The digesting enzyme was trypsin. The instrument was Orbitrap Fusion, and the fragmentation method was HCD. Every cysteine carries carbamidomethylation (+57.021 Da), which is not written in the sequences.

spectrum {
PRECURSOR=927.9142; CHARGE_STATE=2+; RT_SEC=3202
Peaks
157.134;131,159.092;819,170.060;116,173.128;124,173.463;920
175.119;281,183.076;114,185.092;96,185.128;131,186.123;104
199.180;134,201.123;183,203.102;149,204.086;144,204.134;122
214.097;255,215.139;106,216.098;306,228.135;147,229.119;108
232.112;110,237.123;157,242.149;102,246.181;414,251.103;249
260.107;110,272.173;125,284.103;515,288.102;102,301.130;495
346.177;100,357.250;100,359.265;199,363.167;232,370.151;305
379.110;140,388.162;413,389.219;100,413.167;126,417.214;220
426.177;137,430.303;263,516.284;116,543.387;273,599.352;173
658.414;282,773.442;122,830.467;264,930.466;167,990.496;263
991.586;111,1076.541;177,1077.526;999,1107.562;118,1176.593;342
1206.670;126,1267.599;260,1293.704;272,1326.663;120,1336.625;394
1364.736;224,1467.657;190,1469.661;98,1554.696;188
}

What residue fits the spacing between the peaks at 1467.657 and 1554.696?
A gap of 87.039 fits serine (S), residue mass 87.032.

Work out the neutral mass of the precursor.
1853.814 Da, i.e. (m/z − 1.00728) × 2.

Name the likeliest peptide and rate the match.
1. WNSMCVSCGN(deam)DIALVK	0.99

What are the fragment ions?
y2 (246.18); y3 (359.27); y4 (430.30); y5 (543.39); y6 (658.41); y7 (773.44); y8 (830.47); y9 (990.50); y10 (1077.53); y11 (1176.59); y12 (1336.63); y13 (1467.66); y14 (1554.70); b2 (301.13); b3 (388.16); b2-NH3 (284.10); b3-H2O (370.15); int(IA-CO) (157.13); int(IA) (185.13); int(DI-CO) (201.12); int(DI) (229.12); int(CV-CO) (232.11); int(CV) (260.11); int(SMC) (379.11); immonium W (159.09)

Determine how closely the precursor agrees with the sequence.
Calculated m/z: 927.9128; error: +1.5 ppm.

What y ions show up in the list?
y2, y3, y4, y5, y6, y7, y8, y9, y10, y11, y12, y13 and y14.

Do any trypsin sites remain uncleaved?
It has none.